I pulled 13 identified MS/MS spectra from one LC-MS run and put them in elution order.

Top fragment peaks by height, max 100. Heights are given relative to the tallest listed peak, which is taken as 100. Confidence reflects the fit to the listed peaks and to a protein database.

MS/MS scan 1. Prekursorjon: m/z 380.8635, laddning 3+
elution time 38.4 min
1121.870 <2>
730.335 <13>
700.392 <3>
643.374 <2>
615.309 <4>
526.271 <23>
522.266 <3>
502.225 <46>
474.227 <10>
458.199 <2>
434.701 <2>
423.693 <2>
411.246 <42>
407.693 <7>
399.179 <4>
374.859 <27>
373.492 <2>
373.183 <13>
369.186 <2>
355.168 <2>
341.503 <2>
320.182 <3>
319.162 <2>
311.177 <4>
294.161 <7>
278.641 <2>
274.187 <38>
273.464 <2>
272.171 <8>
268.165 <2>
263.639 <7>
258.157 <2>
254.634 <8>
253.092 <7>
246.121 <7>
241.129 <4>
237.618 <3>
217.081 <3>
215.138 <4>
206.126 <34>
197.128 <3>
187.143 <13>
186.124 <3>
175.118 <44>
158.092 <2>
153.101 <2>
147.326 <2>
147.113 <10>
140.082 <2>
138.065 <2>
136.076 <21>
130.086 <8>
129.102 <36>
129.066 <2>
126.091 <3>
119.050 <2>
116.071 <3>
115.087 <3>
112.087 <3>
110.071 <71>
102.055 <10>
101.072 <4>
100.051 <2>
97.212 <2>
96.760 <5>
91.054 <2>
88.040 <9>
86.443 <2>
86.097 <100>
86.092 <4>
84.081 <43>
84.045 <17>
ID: TRDEIDHVR [firm, 99%]
Monoisotopic mass: 1139.5683 Da
Precursor neutral mass: 1139.569 Da
Annotation: immonium E-H2O at 84.045 | immonium L/I at 86.097 | immonium D at 88.040 | immonium E at 102.055 | immonium H at 110.071 | immonium R-NH3 at 112.087 | y1-NH3+ at 158.092 | y1+ at 175.118 | y3++ at 206.126 | b2-NH3+ at 241.129 | int. DH at 253.092 | y4-H2O++ at 254.634 | b2+ at 258.157 | y4++ at 263.639 | y2+ at 274.187 | y5-H2O++ at 311.177 | y5++ at 320.182 | b3-H2O+ at 355.168 | b3+ at 373.183 | parent-H2O+++ at 374.859 | y3+ at 411.246 | a4+ at 474.227 | b4+ at 502.225 | y4+ at 526.271 | b5+ at 615.309 | b6+ at 730.335

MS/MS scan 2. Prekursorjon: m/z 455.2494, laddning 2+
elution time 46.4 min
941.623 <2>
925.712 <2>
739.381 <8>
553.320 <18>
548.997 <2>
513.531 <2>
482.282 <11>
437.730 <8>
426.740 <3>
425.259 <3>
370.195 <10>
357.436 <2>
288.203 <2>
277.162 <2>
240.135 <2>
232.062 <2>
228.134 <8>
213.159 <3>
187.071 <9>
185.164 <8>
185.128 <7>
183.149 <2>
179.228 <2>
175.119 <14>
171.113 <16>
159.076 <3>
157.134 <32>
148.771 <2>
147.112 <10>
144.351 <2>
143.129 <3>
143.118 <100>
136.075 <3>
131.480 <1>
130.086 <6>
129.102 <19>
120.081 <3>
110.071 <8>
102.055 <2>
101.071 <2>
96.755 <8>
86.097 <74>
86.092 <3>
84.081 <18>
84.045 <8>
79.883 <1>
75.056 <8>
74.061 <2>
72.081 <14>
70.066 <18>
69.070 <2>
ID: GIGEAGHIR [firm, 99%]
Monoisotopic mass: 908.4828 Da
Precursor neutral mass: 908.484 Da
Annotation: immonium E-H2O at 84.045 | immonium L/I at 86.097 | immonium E at 102.055 | immonium H at 110.071 | a2+ at 143.118 | int. GE-CO at 159.076 | b2+ at 171.113 | y1+ at 175.119 | int. GE at 187.071 | b3+ at 228.134 | y5++ at 277.162 | y2+ at 288.203 | y7++ at 370.195 | y3+ at 425.259 | y8++ at 426.740 | y4+ at 482.282 | y5+ at 553.320 | y7+ at 739.381

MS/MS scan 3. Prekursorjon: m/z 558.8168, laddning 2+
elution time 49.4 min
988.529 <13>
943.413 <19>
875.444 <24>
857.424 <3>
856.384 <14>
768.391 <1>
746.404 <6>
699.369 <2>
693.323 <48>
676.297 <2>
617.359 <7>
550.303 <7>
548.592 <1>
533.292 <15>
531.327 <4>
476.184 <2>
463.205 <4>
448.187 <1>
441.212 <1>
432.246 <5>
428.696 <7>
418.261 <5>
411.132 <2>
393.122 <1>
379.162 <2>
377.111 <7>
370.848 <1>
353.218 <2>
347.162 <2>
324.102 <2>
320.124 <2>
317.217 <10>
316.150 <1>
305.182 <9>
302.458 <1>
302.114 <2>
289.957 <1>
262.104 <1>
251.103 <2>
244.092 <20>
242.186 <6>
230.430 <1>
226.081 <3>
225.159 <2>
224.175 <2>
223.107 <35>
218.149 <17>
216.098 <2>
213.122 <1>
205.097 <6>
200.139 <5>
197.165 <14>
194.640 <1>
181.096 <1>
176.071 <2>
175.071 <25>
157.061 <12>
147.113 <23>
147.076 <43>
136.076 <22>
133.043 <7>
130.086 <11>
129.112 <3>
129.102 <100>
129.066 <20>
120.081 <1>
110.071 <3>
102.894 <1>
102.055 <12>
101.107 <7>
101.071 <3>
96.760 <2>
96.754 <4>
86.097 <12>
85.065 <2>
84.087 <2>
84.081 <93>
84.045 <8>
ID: KIEEAQLSAK [firm, 99%]
Monoisotopic mass: 1115.6186 Da
Precursor neutral mass: 1115.619 Da
Annotation: immonium E-H2O at 84.045 | immonium K-NH3 at 84.081 | immonium L/I at 86.097 | immonium Q at 101.071 | a1+ at 101.107 | immonium E at 102.055 | y1-H2O+ at 129.102 | y1-NH3+ at 130.086 | y1+ at 147.113 | y2-H2O+ at 200.139 | y2+ at 218.149 | b2-H2O+ at 224.175 | b2-NH3+ at 225.159 | b2+ at 242.186 | y3+ at 305.182 | b3-H2O+ at 353.218 | y4+ at 418.261 | parent-NH3++ at 550.303 | y6+ at 617.359 | b6+ at 699.369 | y7+ at 746.404 | y8-H2O+ at 857.424 | y8+ at 875.444 | y9+ at 988.529
Likely co-fragmented peptide: SSSYC(cam)TDVAK (2+, m/z 559.24): b2+ at 175.071 | b3+ at 262.104 | y3+ at 317.217 | y4+ at 432.246 | y5+ at 533.292 | y6+ at 693.323 | y7+ at 856.384 | y8+ at 943.413

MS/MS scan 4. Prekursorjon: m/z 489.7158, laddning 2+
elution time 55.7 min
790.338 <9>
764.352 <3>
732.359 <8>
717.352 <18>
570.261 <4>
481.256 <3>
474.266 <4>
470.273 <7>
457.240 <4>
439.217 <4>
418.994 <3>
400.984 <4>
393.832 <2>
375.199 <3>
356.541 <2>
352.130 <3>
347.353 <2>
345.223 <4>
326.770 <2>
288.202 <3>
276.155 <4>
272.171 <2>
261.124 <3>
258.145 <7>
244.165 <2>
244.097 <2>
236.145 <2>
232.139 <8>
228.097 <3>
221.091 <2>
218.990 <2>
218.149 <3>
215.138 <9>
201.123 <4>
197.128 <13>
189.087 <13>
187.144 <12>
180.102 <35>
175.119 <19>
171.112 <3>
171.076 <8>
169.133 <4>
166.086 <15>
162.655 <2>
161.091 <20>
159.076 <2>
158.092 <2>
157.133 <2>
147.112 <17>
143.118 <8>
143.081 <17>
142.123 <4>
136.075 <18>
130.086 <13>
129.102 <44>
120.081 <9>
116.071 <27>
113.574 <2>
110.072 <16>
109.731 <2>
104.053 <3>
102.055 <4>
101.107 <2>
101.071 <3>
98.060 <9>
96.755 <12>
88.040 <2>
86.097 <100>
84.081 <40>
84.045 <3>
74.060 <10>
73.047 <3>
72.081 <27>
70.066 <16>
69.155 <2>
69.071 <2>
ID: STGYMYEK [firm, 99%]
Monoisotopic mass: 977.4164 Da
Precursor neutral mass: 977.417 Da
Annotation: immonium T at 74.060 | immonium E-H2O at 84.045 | immonium K-NH3 at 84.081 | immonium K at 101.107 | immonium E at 102.055 | immonium M at 104.053 | y1-H2O+ at 129.102 | y1-NH3+ at 130.086 | immonium Y at 136.075 | y1+ at 147.112 | a2+ at 161.091 | b2-H2O+ at 171.076 | b2+ at 189.087 | b3-H2O+ at 228.097 | y2-H2O+ at 258.145 | y2+ at 276.155 | y3+ at 439.217 | y4+ at 570.261 | y6+ at 790.338

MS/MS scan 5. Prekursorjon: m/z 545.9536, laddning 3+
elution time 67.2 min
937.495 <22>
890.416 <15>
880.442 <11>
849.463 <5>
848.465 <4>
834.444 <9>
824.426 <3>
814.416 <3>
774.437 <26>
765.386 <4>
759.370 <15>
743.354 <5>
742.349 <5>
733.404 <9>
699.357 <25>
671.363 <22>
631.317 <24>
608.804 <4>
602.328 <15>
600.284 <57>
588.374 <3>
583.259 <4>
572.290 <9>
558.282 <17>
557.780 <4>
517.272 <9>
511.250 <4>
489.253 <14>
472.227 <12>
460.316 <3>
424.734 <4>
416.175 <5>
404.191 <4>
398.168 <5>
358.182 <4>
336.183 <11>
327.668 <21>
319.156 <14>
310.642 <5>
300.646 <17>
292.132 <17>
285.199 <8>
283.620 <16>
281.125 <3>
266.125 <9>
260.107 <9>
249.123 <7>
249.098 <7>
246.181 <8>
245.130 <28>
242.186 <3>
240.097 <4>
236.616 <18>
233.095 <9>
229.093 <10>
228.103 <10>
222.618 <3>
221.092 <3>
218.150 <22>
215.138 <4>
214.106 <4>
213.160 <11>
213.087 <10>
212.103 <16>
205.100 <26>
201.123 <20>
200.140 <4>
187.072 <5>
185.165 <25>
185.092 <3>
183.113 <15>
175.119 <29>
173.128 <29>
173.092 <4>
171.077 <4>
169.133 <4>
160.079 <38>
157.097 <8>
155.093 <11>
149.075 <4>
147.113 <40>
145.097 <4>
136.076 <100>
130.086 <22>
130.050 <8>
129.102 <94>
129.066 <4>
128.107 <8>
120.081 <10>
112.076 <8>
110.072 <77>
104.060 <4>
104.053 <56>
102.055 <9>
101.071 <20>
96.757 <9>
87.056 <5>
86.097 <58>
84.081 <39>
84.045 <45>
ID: SRNNQVYGEQTIVK [firm, 99%]
Monoisotopic mass: 1634.8376 Da
Precursor neutral mass: 1634.839 Da
Annotation: immonium E-H2O at 84.045 | immonium K-NH3 at 84.081 | immonium L/I at 86.097 | immonium N at 87.056 | immonium Q at 101.071 | immonium E at 102.055 | y1-H2O+ at 129.102 | y1-NH3+ at 130.086 | immonium Y at 136.076 | y1+ at 147.113 | b4-NH3++ at 228.103 | b4++ at 236.616 | y2+ at 246.181 | b5-NH3++ at 292.132 | b5++ at 300.646 | b3+ at 358.182 | int. GEQT at 416.175 | y4+ at 460.316 | b4+ at 472.227 | a5+ at 572.290 | b5-NH3+ at 583.259 | y5+ at 588.374 | b5+ at 600.284 | y11-NH3++ at 631.317 | a6+ at 671.363 | b6+ at 699.357 | y7+ at 774.437 | y8+ at 937.495

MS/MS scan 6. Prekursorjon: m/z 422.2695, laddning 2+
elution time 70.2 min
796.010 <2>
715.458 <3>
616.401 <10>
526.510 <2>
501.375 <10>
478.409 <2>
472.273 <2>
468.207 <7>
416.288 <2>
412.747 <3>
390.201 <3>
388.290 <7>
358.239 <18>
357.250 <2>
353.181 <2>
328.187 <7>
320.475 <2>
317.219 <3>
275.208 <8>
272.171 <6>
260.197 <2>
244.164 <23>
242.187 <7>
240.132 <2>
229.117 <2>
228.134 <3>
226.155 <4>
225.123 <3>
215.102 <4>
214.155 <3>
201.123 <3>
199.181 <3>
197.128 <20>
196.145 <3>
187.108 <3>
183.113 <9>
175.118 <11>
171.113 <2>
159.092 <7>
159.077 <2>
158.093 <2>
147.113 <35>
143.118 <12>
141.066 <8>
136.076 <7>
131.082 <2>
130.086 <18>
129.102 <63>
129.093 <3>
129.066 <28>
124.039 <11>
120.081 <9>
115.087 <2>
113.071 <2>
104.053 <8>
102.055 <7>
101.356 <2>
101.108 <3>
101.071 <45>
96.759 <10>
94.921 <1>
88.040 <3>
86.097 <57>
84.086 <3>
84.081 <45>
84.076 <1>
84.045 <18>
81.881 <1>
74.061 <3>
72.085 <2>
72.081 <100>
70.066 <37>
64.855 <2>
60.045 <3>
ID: GAVDLLKK [firm, 99%]
Monoisotopic mass: 842.5226 Da
Precursor neutral mass: 842.524 Da
Annotation: immonium V at 72.081 | immonium K-NH3 at 84.081 | immonium L/I at 86.097 | immonium D at 88.040 | a2+ at 101.071 | immonium K at 101.108 | b2+ at 129.066 | y1-H2O+ at 129.102 | y1-NH3+ at 130.086 | int. AV-CO at 143.118 | y1+ at 147.113 | int. AV at 171.113 | int. VD-CO at 187.108 | int. DL-CO at 201.123 | int. VD at 215.102 | b3+ at 228.134 | int. DL at 229.117 | int. LK at 242.187 | y2+ at 275.208 | int. VDL at 328.187 | y6++ at 358.239 | y3+ at 388.290 | y4+ at 501.375 | y5+ at 616.401

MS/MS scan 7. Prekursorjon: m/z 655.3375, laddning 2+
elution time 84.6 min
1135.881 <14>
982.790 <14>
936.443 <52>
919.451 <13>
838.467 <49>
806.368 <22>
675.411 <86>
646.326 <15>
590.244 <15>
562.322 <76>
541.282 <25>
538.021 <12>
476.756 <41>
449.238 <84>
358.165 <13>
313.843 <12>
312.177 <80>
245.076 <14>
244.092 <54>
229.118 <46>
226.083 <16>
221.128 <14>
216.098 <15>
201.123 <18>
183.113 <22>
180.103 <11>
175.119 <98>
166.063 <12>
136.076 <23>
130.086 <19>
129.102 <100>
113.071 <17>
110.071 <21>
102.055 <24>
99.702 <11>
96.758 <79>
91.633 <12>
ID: LDENYLLHHR [firm, 99%]
Monoisotopic mass: 1308.6575 Da
Precursor neutral mass: 1308.660 Da
Annotation: immonium E at 102.055 | immonium H at 110.071 | immonium Y at 136.076 | y1+ at 175.119 | a2+ at 201.123 | int. EN-CO at 216.098 | int. EN-H2O at 226.083 | b2+ at 229.118 | int. EN at 244.092 | int. DE at 245.076 | y2+ at 312.177 | b3+ at 358.165 | y3+ at 449.238 | y7++ at 476.756 | y8++ at 541.282 | y4+ at 562.322 | parent-H2O++ at 646.326 | y5+ at 675.411 | y6+ at 838.467

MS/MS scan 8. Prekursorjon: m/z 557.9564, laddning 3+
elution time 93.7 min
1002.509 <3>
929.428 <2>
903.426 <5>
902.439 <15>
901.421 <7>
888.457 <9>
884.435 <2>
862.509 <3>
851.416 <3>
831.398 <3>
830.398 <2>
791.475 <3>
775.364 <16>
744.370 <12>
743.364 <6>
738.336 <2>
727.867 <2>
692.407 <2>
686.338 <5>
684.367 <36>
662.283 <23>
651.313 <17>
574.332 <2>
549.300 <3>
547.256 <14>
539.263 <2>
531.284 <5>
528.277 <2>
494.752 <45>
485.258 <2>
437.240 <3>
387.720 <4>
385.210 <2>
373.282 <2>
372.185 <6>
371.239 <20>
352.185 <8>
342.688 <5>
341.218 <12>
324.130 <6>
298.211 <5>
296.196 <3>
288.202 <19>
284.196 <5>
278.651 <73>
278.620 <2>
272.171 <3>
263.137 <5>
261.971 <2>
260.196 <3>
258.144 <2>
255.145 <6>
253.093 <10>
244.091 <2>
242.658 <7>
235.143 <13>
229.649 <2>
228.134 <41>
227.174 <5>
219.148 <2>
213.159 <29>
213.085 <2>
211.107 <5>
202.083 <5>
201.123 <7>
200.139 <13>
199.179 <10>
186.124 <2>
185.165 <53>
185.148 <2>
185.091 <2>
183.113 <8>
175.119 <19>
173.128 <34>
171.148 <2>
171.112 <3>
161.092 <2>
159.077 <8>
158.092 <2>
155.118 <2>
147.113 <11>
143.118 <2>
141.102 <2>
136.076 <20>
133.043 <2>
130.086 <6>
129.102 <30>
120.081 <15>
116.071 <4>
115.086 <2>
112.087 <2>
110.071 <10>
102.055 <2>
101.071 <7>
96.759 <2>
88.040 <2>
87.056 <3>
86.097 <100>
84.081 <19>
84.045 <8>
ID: RRQDFVADPTDVPR [firm, 99%]
Monoisotopic mass: 1670.8489 Da
Precursor neutral mass: 1670.847 Da
Annotation: immonium Q-NH3 at 84.045 | immonium D at 88.040 | immonium Q at 101.071 | immonium R-NH3 at 112.087 | immonium F at 120.081 | y1-NH3+ at 158.092 | y1+ at 175.119 | y3++ at 186.124 | y2-NH3+ at 255.145 | y2+ at 272.171 | b4++ at 278.651 | y6++ at 342.688 | b5++ at 352.185 | y3+ at 371.239 | b7++ at 437.240 | y9++ at 485.258 | b8++ at 494.752 | b4-NH3+ at 539.263 | b11++ at 651.313 | y6+ at 684.367 | b5-NH3+ at 686.338
Likely co-fragmented peptide: LVASPDQDIR (2+, m/z 557.30): b2+ at 213.159 | b3+ at 284.196 | y2+ at 288.202 | y4+ at 531.284 | y6+ at 743.364 | y7+ at 830.398

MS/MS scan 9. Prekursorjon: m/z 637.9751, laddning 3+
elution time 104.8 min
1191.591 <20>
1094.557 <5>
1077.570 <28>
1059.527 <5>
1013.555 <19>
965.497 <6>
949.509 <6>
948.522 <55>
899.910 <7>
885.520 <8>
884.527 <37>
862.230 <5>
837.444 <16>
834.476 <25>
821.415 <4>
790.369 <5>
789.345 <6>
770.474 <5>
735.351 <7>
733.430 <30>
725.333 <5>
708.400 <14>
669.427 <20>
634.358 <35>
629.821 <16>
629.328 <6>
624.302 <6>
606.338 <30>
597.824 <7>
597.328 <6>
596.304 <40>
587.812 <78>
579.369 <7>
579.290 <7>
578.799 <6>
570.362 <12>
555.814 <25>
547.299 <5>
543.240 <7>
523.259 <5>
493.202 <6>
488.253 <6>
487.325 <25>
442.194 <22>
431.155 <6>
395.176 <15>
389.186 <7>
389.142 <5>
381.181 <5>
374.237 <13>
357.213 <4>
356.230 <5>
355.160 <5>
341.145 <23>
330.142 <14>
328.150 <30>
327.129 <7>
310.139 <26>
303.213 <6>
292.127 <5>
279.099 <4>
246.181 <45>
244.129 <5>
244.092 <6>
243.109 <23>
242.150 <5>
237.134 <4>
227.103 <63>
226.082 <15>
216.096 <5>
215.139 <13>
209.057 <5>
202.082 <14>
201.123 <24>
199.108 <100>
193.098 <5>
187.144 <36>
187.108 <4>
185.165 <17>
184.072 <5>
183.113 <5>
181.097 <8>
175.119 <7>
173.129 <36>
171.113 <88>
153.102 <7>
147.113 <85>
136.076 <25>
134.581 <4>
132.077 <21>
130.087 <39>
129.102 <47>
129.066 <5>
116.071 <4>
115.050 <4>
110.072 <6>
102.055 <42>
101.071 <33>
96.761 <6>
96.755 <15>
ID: ISNQYDPEQEEYIRK [firm, 99%]
Monoisotopic mass: 1910.9010 Da
Precursor neutral mass: 1910.903 Da
Annotation: immonium Q at 101.071 | immonium E at 102.055 | y1-H2O+ at 129.102 | y1-NH3+ at 130.087 | immonium Y at 136.076 | y1+ at 147.113 | a2+ at 173.129 | b2-H2O+ at 183.113 | b2+ at 201.123 | y2+ at 303.213 | y4+ at 579.369 | y9++ at 596.304 | y5+ at 708.400 | y11++ at 735.351 | y12-H2O++ at 790.369 | y6+ at 837.444 | y14++ at 899.910 | y7+ at 965.497 | y8+ at 1094.557 | y9+ at 1191.591
Likely co-fragmented peptide: TPENTVM(ox)LQVK (2+, m/z 638.34): b2+ at 199.108 | y2+ at 246.181 | b3+ at 328.150 | y3+ at 374.237 | b4+ at 442.194 | y4+ at 487.325 | b5+ at 543.240 | y5+ at 634.358 | y6+ at 733.430 | b7+ at 789.345 | y7+ at 834.476 | y8+ at 948.522

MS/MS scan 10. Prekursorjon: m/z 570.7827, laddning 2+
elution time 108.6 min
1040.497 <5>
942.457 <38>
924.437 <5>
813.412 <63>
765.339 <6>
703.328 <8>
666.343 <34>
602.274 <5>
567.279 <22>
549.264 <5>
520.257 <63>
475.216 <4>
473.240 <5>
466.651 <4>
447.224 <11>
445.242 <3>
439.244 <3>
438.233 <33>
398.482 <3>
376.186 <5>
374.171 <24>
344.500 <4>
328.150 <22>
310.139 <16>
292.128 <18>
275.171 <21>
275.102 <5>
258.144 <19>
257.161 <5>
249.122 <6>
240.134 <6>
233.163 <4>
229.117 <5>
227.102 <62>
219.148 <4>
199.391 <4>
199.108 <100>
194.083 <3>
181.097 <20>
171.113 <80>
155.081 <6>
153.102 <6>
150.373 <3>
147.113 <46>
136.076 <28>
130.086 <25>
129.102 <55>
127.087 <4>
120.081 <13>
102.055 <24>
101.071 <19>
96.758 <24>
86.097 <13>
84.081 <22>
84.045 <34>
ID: TPEFVEYQK [firm, 99%]
Monoisotopic mass: 1139.5499 Da
Precursor neutral mass: 1139.551 Da
Annotation: immonium E-H2O at 84.045 | immonium K-NH3 at 84.081 | immonium Q at 101.071 | immonium E at 102.055 | immonium F at 120.081 | y1-H2O+ at 129.102 | y1-NH3+ at 130.086 | immonium Y at 136.076 | y1+ at 147.113 | a2+ at 171.113 | b2-H2O+ at 181.097 | b2+ at 199.108 | int. PE at 227.102 | int. VE at 229.117 | y2-H2O+ at 257.161 | y2-NH3+ at 258.144 | y2+ at 275.171 | int. YQ at 292.128 | b3-H2O+ at 310.139 | b3+ at 328.150 | int. PEF at 374.171 | int. EFV at 376.186 | y3+ at 438.233 | a4+ at 447.224 | int. PEFV at 473.240 | b4+ at 475.216 | y8++ at 520.257 | y4-H2O+ at 549.264 | y4+ at 567.279 | y5+ at 666.343 | b6+ at 703.328 | int. PEFVEY at 765.339 | y6+ at 813.412 | y7-H2O+ at 924.437 | y7+ at 942.457

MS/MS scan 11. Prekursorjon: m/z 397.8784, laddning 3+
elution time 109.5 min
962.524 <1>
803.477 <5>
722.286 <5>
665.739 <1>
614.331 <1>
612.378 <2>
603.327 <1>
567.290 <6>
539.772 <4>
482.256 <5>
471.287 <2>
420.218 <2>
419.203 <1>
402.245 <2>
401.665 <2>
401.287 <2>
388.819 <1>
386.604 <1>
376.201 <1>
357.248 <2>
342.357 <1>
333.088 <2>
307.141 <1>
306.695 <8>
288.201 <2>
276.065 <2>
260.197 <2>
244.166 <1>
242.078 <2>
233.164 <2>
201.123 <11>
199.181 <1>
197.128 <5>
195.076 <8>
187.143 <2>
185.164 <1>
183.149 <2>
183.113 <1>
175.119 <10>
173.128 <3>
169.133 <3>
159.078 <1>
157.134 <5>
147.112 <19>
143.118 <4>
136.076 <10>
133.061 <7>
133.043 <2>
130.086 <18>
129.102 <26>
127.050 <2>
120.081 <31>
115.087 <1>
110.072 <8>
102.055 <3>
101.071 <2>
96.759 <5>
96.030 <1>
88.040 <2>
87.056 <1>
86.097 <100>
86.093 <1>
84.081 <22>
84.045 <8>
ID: IDC(cam)GFKNPLK [firm, 99%]
Monoisotopic mass: 1190.6118 Da
Precursor neutral mass: 1190.613 Da
Annotation: immonium K-NH3 at 84.081 | immonium L/I at 86.097 | immonium N at 87.056 | immonium D at 88.040 | immonium F at 120.081 | y1-H2O+ at 129.102 | y1-NH3+ at 130.086 | immonium C(cam) at 133.043 | y1+ at 147.112 | a2+ at 201.123 | y2+ at 260.197 | int. DC(cam) at 276.065 | int. DC(cam)G at 333.088 | y3+ at 357.248 | y7++ at 402.245 | y4+ at 471.287 | y8++ at 482.256 | y9++ at 539.772 | y7+ at 803.477

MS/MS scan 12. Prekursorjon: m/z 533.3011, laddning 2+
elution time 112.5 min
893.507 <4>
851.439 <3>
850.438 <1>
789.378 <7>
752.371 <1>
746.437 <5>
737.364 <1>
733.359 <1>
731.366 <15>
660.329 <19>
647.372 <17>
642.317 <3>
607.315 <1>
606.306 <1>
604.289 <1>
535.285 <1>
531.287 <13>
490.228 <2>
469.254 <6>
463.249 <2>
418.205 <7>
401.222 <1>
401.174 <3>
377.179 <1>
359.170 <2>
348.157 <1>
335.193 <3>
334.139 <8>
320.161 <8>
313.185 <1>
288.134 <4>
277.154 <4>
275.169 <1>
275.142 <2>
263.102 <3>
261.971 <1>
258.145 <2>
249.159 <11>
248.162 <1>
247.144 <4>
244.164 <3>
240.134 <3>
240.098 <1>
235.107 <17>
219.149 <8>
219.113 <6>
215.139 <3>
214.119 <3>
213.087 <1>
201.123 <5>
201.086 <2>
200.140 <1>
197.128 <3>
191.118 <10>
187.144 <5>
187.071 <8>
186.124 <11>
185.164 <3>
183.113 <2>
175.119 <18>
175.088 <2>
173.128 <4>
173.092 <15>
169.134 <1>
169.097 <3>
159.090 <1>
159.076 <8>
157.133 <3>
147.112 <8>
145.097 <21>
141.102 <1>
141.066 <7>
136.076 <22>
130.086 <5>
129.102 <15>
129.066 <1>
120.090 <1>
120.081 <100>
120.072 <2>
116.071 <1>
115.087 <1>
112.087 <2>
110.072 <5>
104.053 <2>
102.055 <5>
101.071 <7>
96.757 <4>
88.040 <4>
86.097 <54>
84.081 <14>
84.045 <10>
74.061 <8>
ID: TAFVLAQSTK [firm, 99%]
Monoisotopic mass: 1064.5866 Da
Precursor neutral mass: 1064.588 Da
Annotation: a1+ at 74.061 | immonium Q-NH3 at 84.045 | immonium K-NH3 at 84.081 | immonium L/I at 86.097 | immonium Q at 101.071 | immonium F at 120.081 | y1-H2O+ at 129.102 | y1-NH3+ at 130.086 | a2+ at 145.097 | y1+ at 147.112 | b2+ at 173.092 | int. AF-CO at 191.118 | int. AF at 219.113 | int. FV-CO at 219.149 | int. FV at 247.144 | y2+ at 248.162 | int. LAQ at 313.185 | b3+ at 320.161 | y3+ at 335.193 | b4-H2O+ at 401.222 | y4+ at 463.249 | y6+ at 647.372 | y7+ at 746.437 | y8+ at 893.507
Likely co-fragmented peptide: ADFAELNER (2+, m/z 532.75): y1+ at 175.119 | b2+ at 187.071 | b3+ at 334.139 | y3+ at 418.205 | y4+ at 531.287 | y5+ at 660.329 | y6+ at 731.366

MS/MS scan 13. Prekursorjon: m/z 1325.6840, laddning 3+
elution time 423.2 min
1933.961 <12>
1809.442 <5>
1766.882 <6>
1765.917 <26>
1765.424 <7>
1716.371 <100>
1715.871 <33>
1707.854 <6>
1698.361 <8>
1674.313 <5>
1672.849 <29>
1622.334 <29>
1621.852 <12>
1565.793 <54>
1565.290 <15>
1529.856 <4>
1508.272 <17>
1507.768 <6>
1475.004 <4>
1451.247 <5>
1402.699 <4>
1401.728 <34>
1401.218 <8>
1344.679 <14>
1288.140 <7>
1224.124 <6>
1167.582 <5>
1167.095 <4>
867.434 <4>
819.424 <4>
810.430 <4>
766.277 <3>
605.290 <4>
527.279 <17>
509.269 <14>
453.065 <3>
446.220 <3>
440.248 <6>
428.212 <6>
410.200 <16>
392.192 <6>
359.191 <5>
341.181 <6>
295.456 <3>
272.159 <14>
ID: SLASSVSTIDNVILELTASTTNLDRNPTIESEVETVR [good, 90%]
Monoisotopic mass: 3974.0332 Da
Precursor neutral mass: 3974.030 Da
Annotation: b3+ at 272.159 | b4-H2O+ at 341.181 | b4+ at 359.191 | b5-H2O+ at 428.212 | b5+ at 446.220 | b6-H2O+ at 527.279 | y7+ at 819.424 | y21++ at 1167.095 | y23++ at 1288.140 | y24++ at 1344.679 | y25++ at 1401.218 | y27++ at 1507.768 | y27++ iso1 at 1508.272 | y28++ at 1565.290 | y28++ iso1 at 1565.793 | y29++ at 1621.852 | b31++ at 1622.334 | y31++ at 1715.871 | y31++ iso1 at 1716.371 | y32++ at 1765.424 | y32++ iso1 at 1765.917

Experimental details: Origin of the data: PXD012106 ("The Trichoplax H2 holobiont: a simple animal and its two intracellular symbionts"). Derived from Trichoplax sp. H2. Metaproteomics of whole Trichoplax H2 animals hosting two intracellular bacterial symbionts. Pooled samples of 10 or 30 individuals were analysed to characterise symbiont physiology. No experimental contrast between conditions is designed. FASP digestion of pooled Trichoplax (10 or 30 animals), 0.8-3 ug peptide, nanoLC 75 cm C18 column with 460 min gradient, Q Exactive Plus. Conditions of this sample: material: whole animals. Digested with trypsin. Fragment ions were generated by HCD.